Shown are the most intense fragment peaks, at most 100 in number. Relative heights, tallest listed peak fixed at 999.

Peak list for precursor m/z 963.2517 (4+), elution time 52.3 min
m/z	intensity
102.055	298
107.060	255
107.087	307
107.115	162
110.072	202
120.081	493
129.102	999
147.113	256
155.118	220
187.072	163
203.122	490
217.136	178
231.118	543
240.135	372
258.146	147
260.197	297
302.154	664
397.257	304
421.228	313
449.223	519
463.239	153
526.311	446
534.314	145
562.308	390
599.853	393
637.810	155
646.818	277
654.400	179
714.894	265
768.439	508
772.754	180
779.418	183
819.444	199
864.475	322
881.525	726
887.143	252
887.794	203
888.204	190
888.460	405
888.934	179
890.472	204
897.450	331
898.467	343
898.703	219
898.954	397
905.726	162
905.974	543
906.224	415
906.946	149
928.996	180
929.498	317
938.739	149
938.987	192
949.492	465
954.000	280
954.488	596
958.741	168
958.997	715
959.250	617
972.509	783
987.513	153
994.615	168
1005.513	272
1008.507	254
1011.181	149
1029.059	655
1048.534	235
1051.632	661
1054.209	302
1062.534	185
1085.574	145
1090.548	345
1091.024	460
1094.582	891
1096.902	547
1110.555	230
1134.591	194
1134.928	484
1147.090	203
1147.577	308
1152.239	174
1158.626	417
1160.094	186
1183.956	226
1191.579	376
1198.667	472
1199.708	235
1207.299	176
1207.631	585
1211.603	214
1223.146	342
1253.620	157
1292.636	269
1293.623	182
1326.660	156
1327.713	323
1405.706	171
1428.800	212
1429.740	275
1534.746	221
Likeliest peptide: VMAFIKEADADTIEKMLSEGIETEFGILNKEHIK
Estimated probability: 99%
Could also be: none
Mods: none; Monoisotopic mass: 3848.9580 Da; Mass error: +5.1 ppm; Matched intensity: 76%; Species: Methanococcus maripaludis; Observed mass: 3848.978 Da
What each peak is:
- E immonium, 102.06
- H immonium, 110.07
- F immonium, 120.08
- y1-H2O, 129.10
- y1, 147.11
- int(AD), 187.07
- a2, 203.12
- b2, 231.12
- int(KE-H2O), 240.14
- int(KE), 258.15
- y2, 260.20
- b3, 302.15
- y3, 397.26
- a4, 421.23
- b4, 449.22
- int(MAFI), 463.24
- y9^2+, 526.31
- a5, 534.31
- b5, 562.31
- y10^2+, 599.85
- b12-H2O^2+, 637.81
- b12^2+, 646.82
- y5, 654.40
- y12^2+, 714.89
- y6, 768.44
- y20^3+, 772.75
- y13^2+, 779.42
- b7, 819.44
- y15^2+, 864.48
- y7, 881.53
- y23^3+, 887.14
- b16-H2O^2+, 888.46
- b16-NH3^2+, 888.93
- b8, 890.47
- b16^2+, 897.45
- y32^4+, 905.73
- y32^4+ 13C, 905.97
- y32^4+ 13C2, 906.22
- y16^2+, 929.00
- y16^2+ 13C, 929.50
- b17^2+, 954.00
- precursor-H2O^4+, 958.74
- precursor-NH3^4+, 959.00
- precursor-NH3^4+ 13C, 959.25
- y17^2+, 972.51
- y26^3+, 987.51
- y8, 994.62
- b9, 1005.51
- y27^3+, 1011.18
- y18^2+, 1029.06
- y9, 1051.63
- y28^3+, 1054.21
- y19-H2O^2+, 1085.57
- b20^2+, 1090.55
- y19^2+, 1094.58
- y29^3+, 1096.90
- y30^3+, 1134.59
- y30^3+ 13C, 1134.93
- b21^2+, 1147.09
- y20^2+, 1158.63
- b11, 1191.58
- y32^3+, 1207.30
- y32^3+ 13C, 1207.63
- b22^2+, 1211.60
- y21^2+, 1223.15
- b23-NH3^2+, 1253.62
- b12, 1292.64
- b24^2+, 1326.66
- b13, 1405.71
- y12, 1428.80
- b14, 1534.75

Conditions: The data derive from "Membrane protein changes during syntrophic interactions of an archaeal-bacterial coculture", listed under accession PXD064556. Species in the dataset: Nitratidesulfovibrio vulgaris str. Hildenborough and Methanococcus maripaludis S2. The sample: treatment: monoculture; material: whole cells; medium: CCMA medium, anaerobic, 37 °C; time: stationary phase. The protease used was trypsin. The spectra come from Orbitrap Exploris 480, and fragmentation was by HCD.